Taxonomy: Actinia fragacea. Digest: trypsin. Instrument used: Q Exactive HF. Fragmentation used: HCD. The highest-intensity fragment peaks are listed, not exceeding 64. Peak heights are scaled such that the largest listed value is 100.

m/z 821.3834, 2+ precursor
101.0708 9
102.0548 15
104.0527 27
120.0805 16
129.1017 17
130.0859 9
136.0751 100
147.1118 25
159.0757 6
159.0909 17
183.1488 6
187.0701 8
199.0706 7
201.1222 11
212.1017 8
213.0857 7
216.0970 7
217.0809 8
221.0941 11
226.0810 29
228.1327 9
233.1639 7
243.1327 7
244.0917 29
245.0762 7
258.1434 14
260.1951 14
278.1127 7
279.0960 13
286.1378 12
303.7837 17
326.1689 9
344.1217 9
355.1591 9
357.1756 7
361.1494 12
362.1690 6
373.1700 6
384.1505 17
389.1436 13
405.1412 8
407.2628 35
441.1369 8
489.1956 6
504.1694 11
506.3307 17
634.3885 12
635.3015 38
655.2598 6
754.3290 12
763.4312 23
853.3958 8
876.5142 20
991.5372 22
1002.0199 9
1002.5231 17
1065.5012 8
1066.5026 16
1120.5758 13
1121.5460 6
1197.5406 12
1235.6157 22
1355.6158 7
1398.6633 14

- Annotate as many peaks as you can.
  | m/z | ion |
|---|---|
| 147.1118 | y1 +K |
| 260.1951 | y2 +I |
| 407.2628 | y3 +F |
| 506.3307 | y4 +V |
| 634.3885 | y5 +Q |
| 763.4312 | y6 +E |
| 876.5142 | y7 +I |
| 991.5372 | y8 +D |
| 1120.5758 | y9 +E |
| 1235.6157 | y10 +D |
| 1398.6633 | y11 +Y |
| 244.0917 | b2 +EN |
| 129.1017 | y1-18 |
| 130.0859 | y1-17 |
| 226.0810 | b2-18 |
| 389.1436 | b3-18 |
| 504.1694 | b4-18 |
| 102.0548 | a1 |
| 216.0970 | a2 |
| 217.0809 | int(DE-28) |
| 228.1327 | int(QV) |
| 243.1327 | int(IE) |
| 245.0762 | int(DE) |
| 278.1127 | int(NY) |
| 279.0960 | int(YD) |
| 357.1756 | int(EQV) |
| 101.0708 | imm Q |
| 120.0805 | imm F |
| 136.0751 | imm Y |

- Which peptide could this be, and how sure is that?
  ENYDEDIEQVFIK (almost certain, 99%)